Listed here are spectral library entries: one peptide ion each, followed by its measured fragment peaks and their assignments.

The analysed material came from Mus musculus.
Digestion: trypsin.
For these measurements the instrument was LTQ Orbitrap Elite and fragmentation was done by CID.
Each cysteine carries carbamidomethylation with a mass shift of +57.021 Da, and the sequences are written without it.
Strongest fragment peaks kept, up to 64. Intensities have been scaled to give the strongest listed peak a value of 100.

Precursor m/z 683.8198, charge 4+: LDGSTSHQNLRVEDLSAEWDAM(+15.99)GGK
261.156 7 y3
382.157 13 y7-NH3 2+
390.670 29 y7 2+
408.192 7 y4
446.186 7 y8-H2O 2+
455.192 10 y8 2+
479.228 27 y5
490.710 13 y9 2+
534.228 5 y10 2+
578.953 9
579.613 4
584.954 7 b16 3+
594.254 69 y6
602.631 23
602.964 28
609.296 5
617.780 12
642.316 7
645.646 7
651.652 54 b18 3+
651.844 5
651.981 71 b18 3+ isotope
663.817 6
664.061 7
664.312 10
664.557 11
664.808 13
665.326 7
667.819 6 parent-CH4SO 4+
668.071 13 parent-CH4SO 4+ isotope
668.321 9 parent-CH4SO 4+ 2nd isotope
674.321 13
675.066 5
704.343 5
704.677 8
708.001 5
713.675 29 b19 3+
716.363 4
746.350 4
752.017 21 b20 3+
775.692 7 b21 3+
776.873 5 b14 2+
780.333 90 y7
824.431 3
824.710 16 b22 3+
826.061 3
829.377 3
832.076 4
833.414 21 b15 2+
835.388 7 y23 3+
843.714 5 b23 3+
846.897 5
857.065 4
862.729 16 b24 3+
863.712 8
867.922 18 b16-H2O 2+
876.928 39 b16 2+
903.441 11 b17-H2O 2+
909.376 25 y8
912.447 43 b17 2+
920.425 4
967.967 4 b18-H2O 2+
976.969 100 b18 2+
980.414 4 y9
Match confidence: confident

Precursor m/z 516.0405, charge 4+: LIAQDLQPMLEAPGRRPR
199.181 9 a2
227.176 8 b2
298.213 1 b3
313.698 2
327.695 3
357.178 1 internal QDL
357.702 1
391.724 5
405.246 1 y7 2+
414.244 3
419.204 1
426.272 2 b4
427.240 27 y11 3+
440.251 2
454.265 2
459.500 2 y16 4+
459.750 2 y16 4+ isotope
463.924 1
464.253 2
469.768 4 y8 2+
477.247 5
477.498 6
488.949 2
494.953 1
495.287 1
496.326 1
510.282 9
526.312 8 y9 2+
541.298 8 b5
545.964 3 y14 3+
555.821 2
556.272 1
582.977 2
588.650 5 y15 3+
591.832 2 y10 2+
600.653 1
606.656 2
612.330 81 y16 3+
612.663 100 y16 3+ isotope
612.909 1
635.993 2
637.356 1 b6-NH3
640.357 55 y11 2+
642.338 2
643.359 3
650.024 3 y17 3+
650.356 4 y17 3+ isotope
651.332 1
654.382 7 b6
671.410 3
684.345 1
691.866 1
700.872 2
702.357 4
704.385 3 y12 2+
714.397 6
720.368 3
765.417 1 b7-NH3
782.441 8 b7
818.444 3 y14 2+
827.481 2
Match confidence: confident